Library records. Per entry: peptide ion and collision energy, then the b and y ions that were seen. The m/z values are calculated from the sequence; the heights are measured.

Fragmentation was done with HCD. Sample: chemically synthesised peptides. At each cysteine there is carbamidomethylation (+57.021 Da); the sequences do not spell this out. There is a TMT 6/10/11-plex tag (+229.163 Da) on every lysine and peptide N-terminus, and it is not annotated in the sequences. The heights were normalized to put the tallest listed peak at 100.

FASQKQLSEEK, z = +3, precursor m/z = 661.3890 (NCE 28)
631.387 / 100 <b7 2+>; 574.845 / 87 <b6 2+>; 721.393 / 48 <y4>; 803.946 / 45 <b10 2+>; 376.276 / 43 <y1>; 510.816 / 42 <b5 2+>
377.239 / 37 <b1>; 803.464 / 35 <y10 2+>; 739.424 / 30 <b9 2+>; 674.903 / 29 <b8 2+>; 505.318 / 27 <y2>; 767.946 / 23 <y9 2+>
448.276 / 20 <b2>; 634.361 / 19 <y3>; 834.477 / 17 <y5>; 663.366 / 11 <b4>; 724.430 / 9 <y8 2+>; 962.536 / 9 <y6>
535.308 / 7 <b3>

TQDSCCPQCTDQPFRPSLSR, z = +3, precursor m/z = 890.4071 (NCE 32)
544.304 / 100 <y9 2+>; 1048.459 / 38 <y17 2+>; 574.303 / 29 <b3>; 981.397 / 24 <b6>; 1582.613 / 21 <b11>; 559.320 / 20 <y5>
175.119 / 17 <y1>; 480.275 / 9 <y8 2+>; 1055.951 / 9 <b15 2+>; 1248.051 / 9 <b19 2+>; 331.218 / 8 <b1>; 821.366 / 8 <b5>
1087.601 / 8 <y9>; 1170.002 / 7 <y19 2+>; 844.912 / 6 <y14 2+>; 1105.972 / 6 <y18 2+>; 459.276 / 5 <b2>; 661.335 / 5 <b4>
1206.508 / 5 <b8>; 924.928 / 4 <y15 2+>; 732.357 / 3 <y12 2+>; 262.151 / 2 <y2>; 652.341 / 2 <y11 2+>; 1710.672 / 2 <b12>

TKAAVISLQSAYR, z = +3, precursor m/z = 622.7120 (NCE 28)
415.779 / 100 <b4 2+>; 465.313 / 100 <b5 2+>; 565.371 / 74 <b7 2+>; 824.426 / 68 <y7>; 521.855 / 66 <b6 2+>; 937.510 / 53 <y8>
175.119 / 40 <y1>; 685.942 / 35 <b9 2+>; 380.260 / 31 <b3 2+>; 1036.579 / 31 <y9>; 621.913 / 26 <b8 2+>; 624.310 / 24 <y5>
737.394 / 21 <y6>; 344.742 / 19 <b2 2+>; 1107.616 / 19 <y10>; 496.251 / 18 <y4>; 729.458 / 18 <b10 2+>; 846.508 / 18 <b12 2+>
768.459 / 16 <y12 2+>; 1178.653 / 16 <y11>; 929.618 / 13 <b5>; 764.977 / 11 <b11 2+>; 830.550 / 8 <b4>; 331.218 / 6 <b1>
409.219 / 6 <y3>; 1042.703 / 6 <b6>; 338.182 / 5 <y2>; 1129.734 / 5 <b7>; 1242.819 / 2 <b8>

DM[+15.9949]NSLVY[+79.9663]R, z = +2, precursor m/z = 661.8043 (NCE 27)
630.301 / 100 <y4>; 175.119 / 3 <y1>; 345.197 / 3 <b1>; 905.460 / 1 <b6>; 978.411 / 1 <y7>; 1148.490 / 1 <b7>

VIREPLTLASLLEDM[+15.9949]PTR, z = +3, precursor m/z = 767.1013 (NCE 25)
890.525 / 100 <b14 2+>; 520.255 / 47 <y4>; 768.490 / 25 <b12 2+>; 711.948 / 24 <b11 2+>; 611.890 / 23 <b9 2+>; 833.011 / 23 <b13 2+>
655.406 / 18 <b10 2+>; 877.408 / 16 <y7>; 764.324 / 14 <y6>; 635.282 / 12 <y5>; 964.042 / 11 <b15 2+>; 1077.525 / 11 <y9>
364.237 / 10 <b4 2+>; 576.371 / 10 <b8 2+>; 373.219 / 6 <y3>; 175.119 / 4 <y1>; 990.492 / 4 <y8>; 469.305 / 3 <b6 2+>
519.829 / 3 <b7 2+>; 1063.092 / 3 <b17 2+>; 299.716 / 2 <b3 2+>; 539.266 / 2 <y9 2+>; 1151.735 / 2 <b8>; 1261.646 / 2 <y11>
329.239 / 1 <b1>

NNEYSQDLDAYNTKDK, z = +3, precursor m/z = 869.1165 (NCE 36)
376.276 / 100 <y1>; 649.379 / 80 <y7 2+>; 587.299 / 65 <b3>; 750.362 / 43 <b4>; 344.213 / 33 <b1>; 1080.479 / 33 <b7>
763.435 / 29 <y9 2+>; 458.256 / 24 <b2>; 491.303 / 24 <y2>; 1308.591 / 20 <b9>; 532.329 / 18 <y5 2+>; 837.394 / 18 <b5>
613.861 / 16 <y6 2+>; 1115.537 / 16 <b15 2+>; 475.308 / 14 <y4 2+>; 706.893 / 10 <y8 2+>; 848.561 / 10 <y3>; 949.608 / 10 <y4>
965.453 / 10 <b6>; 1063.651 / 10 <y5>; 424.784 / 8 <y3 2+>; 928.494 / 8 <y12 2+>; 820.948 / 6 <y10 2+>; 1010.025 / 6 <y13 2+>
1193.564 / 6 <b8>; 1058.023 / 4 <b14 2+>; 1297.752 / 4 <y7>; 1379.628 / 4 <b10>; 1412.779 / 4 <y8>

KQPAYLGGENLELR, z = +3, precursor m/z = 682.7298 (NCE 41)
442.292 / 100 <b4 2+>; 358.247 / 90 <b2 2+>; 288.203 / 79 <y2>; 175.119 / 73 <y1>; 523.824 / 63 <b5 2+>; 887.458 / 52 <y8>
294.218 / 37 <b1 2+>; 701.908 / 35 <b9 2+>; 758.930 / 31 <b10 2+>; 587.428 / 30 <b1>; 1331.695 / 30 <y12>; 637.387 / 27 <b8 2+>
1000.542 / 25 <y9>; 406.773 / 24 <b3 2+>; 580.366 / 24 <b6 2+>; 644.373 / 24 <y5>; 715.487 / 21 <b2>; 608.876 / 19 <b7 2+>
1163.605 / 17 <y10>; 830.437 / 11 <y7>; 417.246 / 9 <y3>; 883.577 / 9 <b4>; 1234.643 / 9 <y11>; 530.330 / 8 <y4>
1046.640 / 5 <b5>; 773.415 / 4 <y6>; 1459.754 / 4 <y13>; 815.472 / 3 <b11 2+>; 879.993 / 2 <b12 2+>; 812.539 / 1 <b3>
1159.724 / 1 <b6>

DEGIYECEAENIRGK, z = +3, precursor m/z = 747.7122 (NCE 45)
531.261 / 100 <b3>; 345.197 / 87 <b1>; 644.345 / 83 <b4>; 433.297 / 60 <y2>; 474.240 / 46 <b2>; 807.409 / 29 <b5>
376.276 / 21 <y1>; 936.451 / 19 <b6>; 408.766 / 5 <y5 2+>; 508.806 / 5 <y7 2+>; 1016.605 / 4 <y7>; 1096.482 / 4 <b7>
295.203 / 3 <y3 2+>; 351.745 / 3 <y4 2+>; 816.525 / 3 <y5>; 1225.524 / 3 <b8>; 1305.678 / 3 <y9>; 1434.721 / 3 <y10>
589.398 / 2 <y3>; 653.343 / 2 <y9 2+>; 702.482 / 2 <y4>; 1597.784 / 2 <y11>; 945.568 / 1 <y6>; 1145.648 / 1 <y8>

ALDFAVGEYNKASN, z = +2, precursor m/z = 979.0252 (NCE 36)
529.318 / 100 <b3>; 301.207 / 46 <b1>; 747.424 / 40 <b5>; 676.387 / 27 <b4>; 414.291 / 22 <b2>; 846.492 / 19 <b6>
648.388 / 15 <y4>; 833.964 / 15 <b11 2+>; 1111.558 / 15 <y8>; 762.431 / 9 <y5>; 869.482 / 9 <b12 2+>; 1032.556 / 9 <b8>
925.494 / 8 <y6>; 903.514 / 7 <b7>; 912.998 / 7 <b13 2+>; 1210.627 / 6 <y9>; 1281.664 / 4 <y10>; 1428.732 / 4 <y11>
1054.537 / 3 <y7>; 1195.620 / 3 <b9>; 1309.663 / 2 <b10>; 1543.759 / 1 <y12>

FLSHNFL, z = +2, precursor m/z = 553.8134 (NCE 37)
414.732 / 100 <b5 2+>; 577.355 / 98 <b3>; 357.710 / 75 <b4 2+>; 490.323 / 29 <b2>; 714.414 / 22 <b4>; 377.239 / 13 <b1>
488.266 / 11 <b6 2+>; 279.170 / 7 <y2>; 828.457 / 4 <b5>; 132.102 / 1 <y1>